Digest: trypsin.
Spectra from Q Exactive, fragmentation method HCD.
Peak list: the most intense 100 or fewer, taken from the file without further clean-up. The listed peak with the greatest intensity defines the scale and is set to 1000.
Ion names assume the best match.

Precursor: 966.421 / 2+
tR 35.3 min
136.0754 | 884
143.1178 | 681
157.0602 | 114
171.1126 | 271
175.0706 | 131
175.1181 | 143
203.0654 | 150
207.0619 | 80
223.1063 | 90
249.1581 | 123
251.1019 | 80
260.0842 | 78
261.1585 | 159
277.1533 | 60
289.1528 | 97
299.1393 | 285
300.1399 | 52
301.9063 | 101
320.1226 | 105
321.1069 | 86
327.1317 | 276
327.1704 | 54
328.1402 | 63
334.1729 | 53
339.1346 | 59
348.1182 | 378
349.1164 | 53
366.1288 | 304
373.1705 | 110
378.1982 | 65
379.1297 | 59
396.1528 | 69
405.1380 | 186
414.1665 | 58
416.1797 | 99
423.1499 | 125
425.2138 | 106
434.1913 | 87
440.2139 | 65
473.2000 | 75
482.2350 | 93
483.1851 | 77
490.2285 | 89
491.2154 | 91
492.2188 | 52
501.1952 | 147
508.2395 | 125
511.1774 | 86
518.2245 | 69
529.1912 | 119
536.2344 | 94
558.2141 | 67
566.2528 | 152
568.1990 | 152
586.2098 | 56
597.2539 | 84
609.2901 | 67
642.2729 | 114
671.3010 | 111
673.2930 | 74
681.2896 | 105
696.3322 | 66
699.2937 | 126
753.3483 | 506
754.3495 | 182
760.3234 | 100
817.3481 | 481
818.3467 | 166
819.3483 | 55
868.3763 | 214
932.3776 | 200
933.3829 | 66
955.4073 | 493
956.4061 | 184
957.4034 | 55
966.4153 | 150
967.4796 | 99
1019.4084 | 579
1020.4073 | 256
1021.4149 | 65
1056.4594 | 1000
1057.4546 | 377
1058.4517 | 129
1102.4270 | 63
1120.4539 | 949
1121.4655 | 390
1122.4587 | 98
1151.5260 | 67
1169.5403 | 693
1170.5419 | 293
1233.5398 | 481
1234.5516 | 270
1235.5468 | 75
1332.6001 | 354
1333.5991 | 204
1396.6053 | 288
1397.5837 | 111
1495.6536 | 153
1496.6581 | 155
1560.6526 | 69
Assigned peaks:
y1 +R: 175.1181
y3 +SY: 425.2138
y5 +TM(ox): 673.2930
y6 +S: 760.3234
y7 +G: 817.3481
y8 +D: 932.3776
y9 +S: 1019.4084
y10 +T: 1120.4539
y11 +L: 1233.5398
y12 +Y: 1396.6053
b2 +GI: 171.1126
b4 +N(deam)S: 373.1705
b5 +Y: 536.2344
b6 +Y: 699.2937
y6-CH4SO: 696.3322
y7-CH4SO: 753.3483
y8-CH4SO: 868.3763
y9-CH4SO: 955.4073
y10-CH4SO: 1056.4594
y11-CH4SO: 1169.5403
y12-CH4SO: 1332.6001
b5-H2O: 518.2245
b6-H2O: 681.2896
a2: 143.1178
a5: 508.2395
a6: 671.3010
p++: 966.4153
int(N(deam)SY-H2O): 348.1182
int(N(deam)SY): 366.1288
int(SYY-H2O): 396.1528
int(SYY): 414.1665
int(STM(ox)S): 423.1499
int(YYL): 440.2139
int(N(deam)SYY): 529.1912
imm Y: 136.0754
y7-CH4SO M+1: 754.3495
y7 M+1: 818.3467
y7 M+2: 819.3483
y8 M+1: 933.3829
y9-CH4SO M+1: 956.4061
y9-CH4SO M+2: 957.4034
y9 M+1: 1020.4073
y9 M+2: 1021.4149
y10-CH4SO M+1: 1057.4546
y10-CH4SO M+2: 1058.4517
y10 M+1: 1121.4655
y11-CH4SO M+1: 1170.5419
y11 M+1: 1234.5516
y11 M+2: 1235.5468
y12-CH4SO M+1: 1333.5991
Candidates, best first:
1. GIN(deam)SYYLTSDGSTM(ox)SYR (0.98)
Modifications: deamidation on N3 and oxidation on M14
Molecular formula: C82H122N20O32S
Share of listed intensity explained: 73%
Bond coverage: 12 of 16
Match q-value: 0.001
Observed mass: 1930.827 Da
Order taken from the database: G1-I2, N3-S4, T13-M14, S15-Y16